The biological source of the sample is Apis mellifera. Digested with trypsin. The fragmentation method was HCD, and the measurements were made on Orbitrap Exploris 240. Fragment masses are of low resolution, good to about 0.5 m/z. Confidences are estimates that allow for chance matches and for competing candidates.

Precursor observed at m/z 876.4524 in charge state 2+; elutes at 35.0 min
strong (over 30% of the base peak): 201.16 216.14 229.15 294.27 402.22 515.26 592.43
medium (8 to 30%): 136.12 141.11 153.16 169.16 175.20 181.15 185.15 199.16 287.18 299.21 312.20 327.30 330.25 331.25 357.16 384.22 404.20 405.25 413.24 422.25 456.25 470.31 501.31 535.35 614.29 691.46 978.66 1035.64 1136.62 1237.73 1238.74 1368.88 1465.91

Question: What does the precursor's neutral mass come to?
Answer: 1750.890 Da, obtained as 2 × (m/z − 1.00728).

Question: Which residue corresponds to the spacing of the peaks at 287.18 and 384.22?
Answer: The observed gap, 97.04, agrees with the residue mass of proline (P), 97.05.

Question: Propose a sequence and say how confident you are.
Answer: SQAPMTTGTSVVGIQFK [very strong]

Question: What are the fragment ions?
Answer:
* 199.16 = b(2)-NH3
* 216.14 = b(2)
* 287.18 = b(3)
* 294.27 = y(2)
* 384.22 = b(4)
* 404.20 = y(3)-H2O
* 405.25 = y(3)-NH3
* 422.25 = y(3)
* 515.26 = b(5)
* 535.35 = y(4)
* 592.43 = y(5)
* 691.46 = y(6)
* 978.66 = y(9)
* 1035.64 = y(10)
* 1136.62 = y(11)
* 1237.73 = y(12)
* 1238.74 = y(12) 13C
* 1368.88 = y(13)
* 1465.91 = y(14)

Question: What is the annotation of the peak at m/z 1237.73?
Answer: m/z 1237.73 represents y(12), namely the last 12 residues (TTGTSVVGIQFK), charge 1+.

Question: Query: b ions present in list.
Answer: b2, b3, b4 and b5.

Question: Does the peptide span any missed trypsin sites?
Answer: It has none.